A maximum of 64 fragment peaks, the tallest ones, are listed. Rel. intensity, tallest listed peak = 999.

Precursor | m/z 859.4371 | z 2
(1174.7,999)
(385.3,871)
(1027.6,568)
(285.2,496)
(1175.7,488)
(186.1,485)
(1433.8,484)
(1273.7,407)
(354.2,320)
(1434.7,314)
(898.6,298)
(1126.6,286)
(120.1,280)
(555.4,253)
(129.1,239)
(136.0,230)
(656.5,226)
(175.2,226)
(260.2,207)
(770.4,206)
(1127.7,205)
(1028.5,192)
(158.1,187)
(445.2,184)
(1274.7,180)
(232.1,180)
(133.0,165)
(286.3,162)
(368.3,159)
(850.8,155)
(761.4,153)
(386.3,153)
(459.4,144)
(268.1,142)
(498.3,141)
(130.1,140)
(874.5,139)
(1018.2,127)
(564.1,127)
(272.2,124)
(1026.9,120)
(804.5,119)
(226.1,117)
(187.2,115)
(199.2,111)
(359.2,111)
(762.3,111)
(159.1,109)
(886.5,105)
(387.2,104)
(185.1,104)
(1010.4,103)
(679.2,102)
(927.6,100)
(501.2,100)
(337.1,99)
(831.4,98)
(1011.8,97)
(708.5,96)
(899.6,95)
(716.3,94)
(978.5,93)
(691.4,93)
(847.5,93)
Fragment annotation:
* 120.1 = immonium F
* 158.1 = a(2) or y(1)-NH3
* 175.2 = y(1)
* 186.1 = b(2)
* 268.1 = b(3)-NH3
* 285.2 = b(3)
* 368.3 = y(3)-NH3
* 385.3 = y(3)
* 386.3 = y(3) 13C
* 445.2 = b(4)
* 498.3 = y(4)
* 555.4 = y(5)
* 656.5 = y(6)
* 691.4 = b(6)
* 770.4 = y(7)
* 898.6 = y(8)
* 899.6 = y(8) 13C
* 1027.6 = y(9)
* 1028.5 = y(9) 13C
* 1174.7 = y(10)
* 1175.7 = y(10) 13C
* 1273.7 = y(11)
* 1274.7 = y(11) 13C
* 1433.8 = y(12)
* 1434.7 = y(12) 13C
Sequence: NAVC(cam)VFEQNTGIPLR (99%)
PTMs: carbamidomethylation on C4; Calculated monoisotopic mass: 1716.8617 Da; Error: -1.2 ppm; Share of listed intensity explained: 60%; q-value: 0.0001; From protein: Amine oxidase (A0A913XCM1); Residues: 463-477; Species: Exaiptasia diaphana; Measured neutral mass: 1716.860 Da

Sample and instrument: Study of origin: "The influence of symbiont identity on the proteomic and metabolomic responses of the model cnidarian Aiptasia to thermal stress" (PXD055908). Sample organism: Exaiptasia diaphana. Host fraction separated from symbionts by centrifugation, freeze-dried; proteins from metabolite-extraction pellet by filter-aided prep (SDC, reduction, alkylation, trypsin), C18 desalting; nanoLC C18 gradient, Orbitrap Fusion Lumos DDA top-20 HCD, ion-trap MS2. Protein digestion was performed with trypsin. The peptide ions were fragmented by HCD; the mass spectrometer was Orbitrap Fusion Lumos. Fragment tolerance: 0.5 m/z.